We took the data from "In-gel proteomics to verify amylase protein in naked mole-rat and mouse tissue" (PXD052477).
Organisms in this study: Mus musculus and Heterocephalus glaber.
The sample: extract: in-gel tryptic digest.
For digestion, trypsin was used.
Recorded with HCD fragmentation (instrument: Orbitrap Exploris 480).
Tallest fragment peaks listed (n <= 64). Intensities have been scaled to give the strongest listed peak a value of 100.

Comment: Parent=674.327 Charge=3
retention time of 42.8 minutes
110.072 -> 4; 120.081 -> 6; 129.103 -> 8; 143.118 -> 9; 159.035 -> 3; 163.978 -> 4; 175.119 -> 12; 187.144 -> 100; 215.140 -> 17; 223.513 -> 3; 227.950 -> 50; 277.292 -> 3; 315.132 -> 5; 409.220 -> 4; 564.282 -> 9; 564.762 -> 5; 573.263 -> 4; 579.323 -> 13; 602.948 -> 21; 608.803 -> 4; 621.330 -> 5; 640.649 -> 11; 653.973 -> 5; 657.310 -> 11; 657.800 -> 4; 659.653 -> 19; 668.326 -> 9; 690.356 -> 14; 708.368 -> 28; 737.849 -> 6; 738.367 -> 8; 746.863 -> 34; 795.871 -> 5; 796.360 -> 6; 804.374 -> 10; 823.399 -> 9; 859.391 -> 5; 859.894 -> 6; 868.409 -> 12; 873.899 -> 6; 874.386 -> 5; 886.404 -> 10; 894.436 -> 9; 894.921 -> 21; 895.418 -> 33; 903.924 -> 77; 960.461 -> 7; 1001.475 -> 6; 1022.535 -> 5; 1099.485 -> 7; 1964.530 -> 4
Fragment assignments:
120.08  immonium F
175.12  y1
187.14  a2
215.14  b2
409.22  y3
564.28  b10^2
579.32  y5
602.95  y16^3
640.65  y17^3
657.31  b12^2
668.33  prec-H2O^3
690.36  y6-H2O
708.37  y6
795.87  y14-NH3^2
804.37  y14^2
823.40  y7
859.39  y15-H2O^2
859.89  y15-NH3^2
868.41  y15^2
894.44  y8
894.92  y16-H2O^2
895.42  y16-NH3^2
903.92  y16^2
960.46  y17^2
1022.54  y9
Candidates, best first:
1. TIAQDYGVLKADEGISFR with a calcium ion in place of two protons (+37.947 Da); the site is not settled (probable)
Observed mass: 2019.959 Da